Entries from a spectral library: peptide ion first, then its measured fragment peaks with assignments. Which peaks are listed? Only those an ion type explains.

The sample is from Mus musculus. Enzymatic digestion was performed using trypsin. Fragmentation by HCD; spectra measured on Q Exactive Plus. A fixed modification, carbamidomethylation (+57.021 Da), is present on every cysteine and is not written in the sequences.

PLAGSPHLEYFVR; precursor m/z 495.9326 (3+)
110.071 35 H immonium
120.081 100 F immonium
136.075 49 Y immonium
175.119 47 y1
183.149 38 a2
211.143 10 b2
482.256 20 y7++
530.782 20 y8++
638.323 12 y11++
713.357 19 y5
808.427 13 y6-H2O
826.445 32 y6
963.501 11 y7
1060.544 10 y8
Confidence: 99%